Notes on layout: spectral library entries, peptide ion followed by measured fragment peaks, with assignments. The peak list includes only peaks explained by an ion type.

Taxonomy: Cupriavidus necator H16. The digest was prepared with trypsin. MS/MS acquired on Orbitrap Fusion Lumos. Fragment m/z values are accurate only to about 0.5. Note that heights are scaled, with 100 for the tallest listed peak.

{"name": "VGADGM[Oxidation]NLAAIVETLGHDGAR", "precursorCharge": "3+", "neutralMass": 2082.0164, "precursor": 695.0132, "msms": [[157.0, 60, "b2+"], [303.1, 54, "y3+"], [413.6, 34, "y8++ or y12+++"], [518.8, 36, "y10-H2O++"], [528.2, 57, "y10++"], [581.2, 53, "y17+++"], [612.1, 100, "y6+"], [655.2, 61, "y13++"], [769.1, 39, "y15++"], [826.3, 64, "y8+"], [827.4, 37, "y8+ iso1"], [871.4, 59, "y17++"], [955.3, 81, "y9+"], [1167.4, 39, "y11+"]]}
Confidence: 99%

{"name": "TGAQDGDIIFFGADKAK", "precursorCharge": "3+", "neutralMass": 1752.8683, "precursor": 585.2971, "msms": [[159.0, 49, "b2+"], [200.1, 29, "y2-H2O+"], [230.1, 22, "b3+"], [489.9, 28, "y9-H2O++"], [514.3, 24, "y5-H2O+"], [532.1, 47, "y5+"], [589.2, 100, "y6+"], [590.2, 30, "y6+ iso1"], [613.3, 19, "y11++"], [641.2, 27, "y12++"], [645.2, 36, "b7+"], [699.3, 33, "y13++"], [736.2, 54, "y7+"], [740.2, 17, "b8-H2O+"], [758.3, 48, "b8+"], [759.3, 18, "b8+ iso1"], [827.3, 32, "y16++"], [871.4, 20, "b9+"], [883.4, 95, "y8+"], [884.4, 48, "y8+ iso1"]]}
Confidence: 99%

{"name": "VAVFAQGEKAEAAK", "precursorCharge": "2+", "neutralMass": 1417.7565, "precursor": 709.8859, "msms": [[120.0, 20, "F immonium"], [128.9, 22, "y1-H2O+"], [170.9, 34, "b2+"], [218.0, 23, "y2+"], [270.1, 33, "b3+"], [289.0, 11, "y3+"], [389.1, 42, "a4+"], [417.1, 36, "b4+"], [460.2, 11, "a5+"], [501.7, 41, "y10++"], [575.2, 29, "y11++"], [599.3, 17, "y6-H2O+ or b6-NH3+"], [616.2, 14, "b6+"], [617.2, 14, "y6+"], [624.7, 47, "y12++"], [803.3, 65, "y8+"], [804.4, 16, "y8+ iso1"], [914.4, 33, "y9-NH3+"], [931.4, 70, "y9+"], [1002.4, 77, "y10+"], [1149.5, 100, "y11+"], [1150.4, 21, "y11+ iso1"], [1173.5, 13, "a12+"], [1201.4, 18, "b12+"]]}
Confidence: 99%

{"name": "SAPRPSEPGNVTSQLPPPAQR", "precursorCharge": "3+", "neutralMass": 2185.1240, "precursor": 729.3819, "msms": [[333.6, 11, "y6++"], [546.6, 11, "b11++"], [568.2, 13, "y5+"], [569.1, 6, "y5+ iso1"], [588.3, 13, "b12-H2O++ or y11-H2O++"], [647.3, 5, "y6-H2O+"], [665.2, 100, "y6+"], [666.3, 26, "y6+ iso1"], [682.7, 4, "y13++"], [725.2, 13, "b7+"], [761.7, 9, "b15++"], [778.4, 16, "y7+"], [779.4, 5, "y7+ iso1"], [879.3, 4, "b9+"], [993.3, 23, "b10+ or y9+"], [1092.3, 6, "b11+"], [1280.5, 4, "b13+"], [1521.6, 8, "b15+"], [1522.5, 6, "b15+ iso1"]]}
Confidence: 99%

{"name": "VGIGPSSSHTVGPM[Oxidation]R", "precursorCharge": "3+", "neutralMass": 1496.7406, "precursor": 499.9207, "msms": [[128.9, 29, "a2+"], [157.0, 21, "b2+ or y1-H2O+"], [270.0, 16, "b3+"], [327.2, 14, "b4+"], [537.6, 15, "y10++"], [614.6, 100, "y12++"], [676.3, 19, "y6+"], [699.7, 14, "y14++"], [813.3, 20, "y7+"]]}
Confidence: 99%